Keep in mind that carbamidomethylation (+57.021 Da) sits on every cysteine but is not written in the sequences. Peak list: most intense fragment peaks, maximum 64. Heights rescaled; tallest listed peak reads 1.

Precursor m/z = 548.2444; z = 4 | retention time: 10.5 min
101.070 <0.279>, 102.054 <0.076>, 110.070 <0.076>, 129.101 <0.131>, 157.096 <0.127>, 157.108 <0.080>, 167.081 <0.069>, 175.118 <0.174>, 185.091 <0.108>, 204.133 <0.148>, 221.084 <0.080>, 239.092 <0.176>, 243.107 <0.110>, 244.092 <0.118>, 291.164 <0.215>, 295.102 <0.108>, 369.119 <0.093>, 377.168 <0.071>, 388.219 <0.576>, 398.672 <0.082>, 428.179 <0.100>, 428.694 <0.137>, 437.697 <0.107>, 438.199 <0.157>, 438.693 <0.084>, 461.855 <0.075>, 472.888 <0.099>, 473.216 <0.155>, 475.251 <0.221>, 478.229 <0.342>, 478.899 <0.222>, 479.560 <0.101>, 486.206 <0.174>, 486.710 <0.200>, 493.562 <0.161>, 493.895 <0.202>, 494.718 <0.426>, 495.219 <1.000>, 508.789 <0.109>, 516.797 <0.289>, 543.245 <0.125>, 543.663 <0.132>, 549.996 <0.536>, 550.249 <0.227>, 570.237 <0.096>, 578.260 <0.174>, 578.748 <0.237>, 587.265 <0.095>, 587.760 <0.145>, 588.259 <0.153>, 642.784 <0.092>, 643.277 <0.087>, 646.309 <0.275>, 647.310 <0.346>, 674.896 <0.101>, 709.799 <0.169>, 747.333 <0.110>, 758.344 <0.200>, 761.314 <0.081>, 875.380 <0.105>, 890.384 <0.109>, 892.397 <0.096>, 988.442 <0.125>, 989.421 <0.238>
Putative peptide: GGQAHHGTQNPSQDQGN(deam)SPSGK, 60% / GGQAHHGTQNPSQDQ(deam)GNSPSGK, 30%
Positional isomers that this scan does not fully resolve.
Taxon: Homo sapiens
Matched peaks, assuming the first: 101.070 is immonium Q, 110.070 is immonium H, 129.101 is y1-H2O, 204.133 is y2, 243.107 is b3, 291.164 is y3, 388.219 is y4, 428.694 is b9-H2O++, 437.697 is b9++, 475.251 is y5, 486.206 is b10-NH3++, 486.710 is b10-NH3++ isotope, 494.718 is b10++, 543.245 is b11++, 588.259 is b6, 890.384 is y9, 988.442 is b10

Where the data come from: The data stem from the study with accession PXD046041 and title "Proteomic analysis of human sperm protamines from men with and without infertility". The biological material was derived from Homo sapiens. Recorded for this sample: material: sperm; extract: acid-extracted protamines, gel bands of protamine 1 and 2. Proteolytic enzyme: trypsin. Measurements were performed with Orbitrap Fusion Lumos as the instrument.